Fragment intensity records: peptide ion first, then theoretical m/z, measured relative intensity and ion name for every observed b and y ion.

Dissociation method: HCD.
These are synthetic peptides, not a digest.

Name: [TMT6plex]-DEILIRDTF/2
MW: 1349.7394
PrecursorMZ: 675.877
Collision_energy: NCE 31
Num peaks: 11
166.086 200 y1
345.197 400 b1
474.240 400 b2
485.300 200 b6^2
542.814 999 b7^2
587.324 599 b3
593.337 400 b8^2
700.408 999 b4
813.492 599 b5
877.514 400 y7
1006.557 599 y8

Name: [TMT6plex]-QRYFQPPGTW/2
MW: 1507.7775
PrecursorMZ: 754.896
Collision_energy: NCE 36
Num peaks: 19
205.097 170 y1
306.145 160 y2
358.229 70 b1
363.166 30 y3
460.219 280 y4
476.764 539 b5^2
514.330 100 b2
525.290 440 b6^2
557.272 999 y5
573.817 90 b7^2
602.327 200 b8^2
652.851 80 b9^2
677.393 70 b3
824.462 320 b4
952.520 739 b5
1049.573 30 b6
1151.563 40 y9
1203.647 70 b8
1304.695 20 b9

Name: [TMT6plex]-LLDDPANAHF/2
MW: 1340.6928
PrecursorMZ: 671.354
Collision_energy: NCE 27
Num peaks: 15
303.145 470 y2
343.254 70 b1
374.182 110 y3
456.338 20 b2
488.225 40 y4
571.365 170 b3
588.814 519 b9^2
656.315 689 y6
686.392 999 b4
771.342 80 y7
854.482 80 b6
886.369 10 y8
968.525 110 b7
999.453 40 y9
1039.562 480 b8

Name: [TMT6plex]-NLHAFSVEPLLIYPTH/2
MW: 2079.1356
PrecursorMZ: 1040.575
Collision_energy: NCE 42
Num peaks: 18
156.077 999 y1
257.124 270 y2
344.213 360 b1
354.177 320 y3
457.297 400 b2
517.241 70 y4
564.306 250 b8^2
594.356 500 b3
612.832 200 b9^2
665.393 420 b4
669.374 20 b10^2
812.462 230 b5
899.494 180 b6
998.562 90 b7
1127.605 180 b8
1224.657 20 b9
1337.741 30 b10
1450.826 10 b11

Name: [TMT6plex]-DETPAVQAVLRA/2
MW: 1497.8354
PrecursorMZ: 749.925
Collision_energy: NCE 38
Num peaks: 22
246.156 130 y2
345.197 899 b1
359.240 130 y3
458.309 130 y4
462.785 10 y9^2
474.240 849 b2
529.346 120 y5
575.287 719 b3
657.404 110 y6
672.340 40 b4
705.401 140 b11^2
743.377 999 b5
756.473 90 y7
827.510 50 y8
842.446 519 b6
924.562 569 y9
970.504 190 b7
1025.610 220 y10
1041.541 200 b8
1140.610 50 b9
1154.653 340 y11
1253.694 50 b10

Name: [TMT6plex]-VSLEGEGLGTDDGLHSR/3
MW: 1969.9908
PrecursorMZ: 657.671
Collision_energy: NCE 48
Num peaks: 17
175.119 420 y1
200.109 50 y3^2
262.151 330 y2
329.239 569 b1
399.210 250 y3
416.271 999 b2
512.294 50 y4
529.355 619 b3
569.315 669 y5
658.397 659 b4
684.342 270 y6
715.419 559 b5
799.369 130 y7
844.461 300 b6
900.417 50 y8
901.483 340 b7
957.438 190 y9

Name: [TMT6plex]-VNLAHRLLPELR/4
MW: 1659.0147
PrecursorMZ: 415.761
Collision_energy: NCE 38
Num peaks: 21
175.119 310 y1
257.653 110 y4^2
288.203 619 y2
307.526 170 b6^3
329.239 350 b1
345.220 30 b7^3
382.734 20 b5^2
417.246 160 y3
443.282 999 b2
448.787 60 y7^2
460.785 370 b6^2
514.298 440 y4
517.317 450 y8^2
552.835 220 y9^2
556.366 260 b3
573.869 50 b8^2
609.378 30 y10^2
627.382 100 y5
666.399 10 y11^2
740.466 90 y6
764.462 10 b5

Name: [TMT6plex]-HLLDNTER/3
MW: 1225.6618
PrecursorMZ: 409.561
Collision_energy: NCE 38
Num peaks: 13
175.119 170 y1
184.118 80 b1^2
240.660 20 b2^2
304.162 50 y2
354.716 20 b4^2
367.229 999 b1
405.209 70 y3
480.313 310 b2
519.252 220 y4
593.397 10 b3
634.279 240 y5
708.424 20 b4
747.363 60 y6

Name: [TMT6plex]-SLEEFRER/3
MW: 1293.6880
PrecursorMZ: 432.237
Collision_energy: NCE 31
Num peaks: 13
175.119 250 y1
304.169 999 y4^2
317.202 100 b1
368.690 170 y5^2
430.286 250 b2
433.212 40 y6^2
489.754 40 y7^2
496.274 90 b6^2
559.329 310 b3
560.795 160 b7^2
607.331 10 y4
688.371 300 b4
835.440 10 b5

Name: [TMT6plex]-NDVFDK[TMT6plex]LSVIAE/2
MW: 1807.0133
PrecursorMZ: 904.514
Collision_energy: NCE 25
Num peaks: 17
219.098 10 y2
332.182 10 y3
344.213 30 b1
459.240 150 b2
558.308 50 b3
589.335 50 b6^2
645.877 140 b7^2
689.393 160 b8^2
705.377 20 b4
738.927 579 b9^2
795.469 999 b10^2
820.404 220 b5
830.987 739 b11^2
988.624 160 y7
1103.651 10 y8
1250.719 20 y9
1349.788 50 y10

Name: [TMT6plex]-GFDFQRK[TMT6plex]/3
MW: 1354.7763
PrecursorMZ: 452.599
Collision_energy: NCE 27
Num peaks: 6
376.276 62 y1
404.256 999 y4^2
434.260 10 b2
490.761 21 b6^2
549.287 206 b3
696.355 10 b4

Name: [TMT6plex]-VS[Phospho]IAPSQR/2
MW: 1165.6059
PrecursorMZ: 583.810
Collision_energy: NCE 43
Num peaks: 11
175.119 999 y1
244.135 20 y4^2
303.178 100 y2
329.239 509 b1
390.210 50 y3
487.262 509 y4
496.237 70 b2
558.299 320 y5
609.321 40 b3
671.383 230 y6
680.358 120 b4

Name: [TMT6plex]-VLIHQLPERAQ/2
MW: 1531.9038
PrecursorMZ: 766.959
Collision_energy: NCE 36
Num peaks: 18
147.076 140 y1
329.239 999 b1
374.215 210 y3
410.766 210 b5^2
442.323 909 b2
467.308 50 b6^2
489.759 50 y8^2
555.407 599 b3
600.310 340 y5
658.406 230 b9^2
692.466 280 b4
713.394 240 y6
820.524 340 b5
841.453 290 y7
933.608 200 b6
978.512 529 y8
1091.596 220 y9
1204.680 240 y10